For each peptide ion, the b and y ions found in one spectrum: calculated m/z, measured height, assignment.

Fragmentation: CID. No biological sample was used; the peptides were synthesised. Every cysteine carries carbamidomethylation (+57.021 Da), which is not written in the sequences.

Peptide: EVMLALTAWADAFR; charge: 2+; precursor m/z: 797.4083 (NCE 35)
322.19|0.09 [y2] 360.16|0.04 [b3] 393.22|0.12 [y3] 473.24|0.05 [b4] 508.25|0.45 [y4] 544.28|0.14 [b5]
561.29|0.02 [y10^2] 579.29|0.38 [y5] 617.83|0.02 [y11^2] 657.36|0.25 [b6] 683.35|0.09 [y12^2] 732.89|0.02 [y13^2]
758.41|0.25 [b7] 765.37|1.00 [y6] 829.45|0.26 [b8] 836.40|0.52 [y7] 937.45|0.54 [y8] 1015.53|0.21 [b9]
1050.54|0.37 [y9] 1086.57|0.29 [b10] 1121.57|0.20 [y10] 1201.59|0.07 [b11] 1234.66|0.06 [y11] 1272.63|0.08 [b12]
1365.70|0.03 [y12] 1419.70|0.07 [b13]

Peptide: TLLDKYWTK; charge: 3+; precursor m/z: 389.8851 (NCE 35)
215.14|0.45 [b2] 299.16|0.04 [y4^2] 328.22|0.02 [b3] 363.20|0.08 [y5^2] 420.72|0.27 [y6^2] 434.24|0.02 [y3]
477.26|1.00 [y7^2] 533.80|0.22 [y8^2] 597.30|0.04 [y4]

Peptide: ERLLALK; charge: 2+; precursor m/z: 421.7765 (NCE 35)
147.11|0.21 [y1] 260.20|0.09 [y2] 286.15|0.03 [b2] 331.23|0.09 [y3] 357.26|0.66 [y6^2] 399.24|0.02 [b3]
444.32|0.02 [y4] 512.32|0.09 [b4] 557.40|0.06 [y5] 583.36|0.35 [b5] 696.44|1.00 [b6] 713.50|0.02 [y6]

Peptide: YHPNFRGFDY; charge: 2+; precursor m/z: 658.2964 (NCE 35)
301.13|0.57 [b2] 508.24|0.04 [y8^2] 510.25|0.02 [b8^2] 567.76|0.15 [b9^2] 576.76|0.07 [y9^2] 918.41|0.01 [y7]
1015.46|1.00 [y8]